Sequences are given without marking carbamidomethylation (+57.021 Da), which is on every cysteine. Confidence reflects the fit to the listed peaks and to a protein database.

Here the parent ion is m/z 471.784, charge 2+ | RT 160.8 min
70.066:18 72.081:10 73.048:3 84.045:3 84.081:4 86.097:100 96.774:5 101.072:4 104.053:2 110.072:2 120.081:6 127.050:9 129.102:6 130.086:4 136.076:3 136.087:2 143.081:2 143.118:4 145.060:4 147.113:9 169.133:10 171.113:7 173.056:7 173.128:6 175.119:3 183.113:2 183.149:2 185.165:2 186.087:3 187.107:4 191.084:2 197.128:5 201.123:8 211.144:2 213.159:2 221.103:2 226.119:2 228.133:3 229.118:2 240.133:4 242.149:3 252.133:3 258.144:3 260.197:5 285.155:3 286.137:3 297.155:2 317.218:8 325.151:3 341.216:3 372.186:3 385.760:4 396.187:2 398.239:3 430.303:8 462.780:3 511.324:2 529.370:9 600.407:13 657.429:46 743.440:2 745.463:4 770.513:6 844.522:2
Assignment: GDLGAVLGLK (99%)
Elemental formula: C42H75N11O13
Calculated monoisotopic mass: 941.5546 Da
Intensity explained: 69%
Bond coverage: 8 of 9
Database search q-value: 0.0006
Order not fixed by the main ion series: G1-D2
Ion assignments:
70.066 18 ?
72.081 10 immonium V
73.048 3 ?
84.045 3 ?
84.081 4 immonium K-NH3
86.097 100 immonium L/I
96.774 5 ?
101.072 4 ?
104.053 2 ?
110.072 2 ?
120.081 6 ?
127.050 9 ?
129.102 6 y1-H2O
130.086 4 y1-NH3
136.076 3 ?
136.087 2 ?
143.081 2 ?
143.118 4 internal-LG-CO
145.060 4 a2
147.113 9 y1
169.133 10 ?
171.113 7 internal-LG
173.056 7 b2
173.128 6 ?
175.119 3 ?
183.113 2 ?
183.149 2 ?
185.165 2 internal-VL-CO
186.087 3 ?
187.107 4 ?
191.084 2 ?
197.128 5 ?
201.123 8 internal-DL-CO
211.144 2 ?
213.159 2 internal-VL
221.103 2 ?
226.119 2 ?
228.133 3 internal-GAV
229.118 2 internal-DL
240.133 4 ?
242.149 3 internal-LGA
252.133 3 ?
258.144 3 a3
260.197 5 y2
285.155 3 ?
286.137 3 b3
297.155 2 ?
317.218 8 y3
325.151 3 b4-H2O
341.216 3 internal-LGAV
372.186 3 ?
385.760 4 y8++
396.187 2 b5-H2O
398.239 3 ?
430.303 8 y4
462.780 3 precursor-H2O++
511.324 2 ?
529.370 9 y5
600.407 13 y6
657.429 46 y7
743.440 2 ?
745.463 4 ?
770.513 6 y8
844.522 2 ?

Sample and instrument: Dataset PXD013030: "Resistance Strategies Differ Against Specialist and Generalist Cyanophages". Sample details: organism: Synechococcus; treatment: cyanophage infection. The digesting enzyme was trypsin. Mass spectrometer: Q Exactive. Fragmentation method: HCD.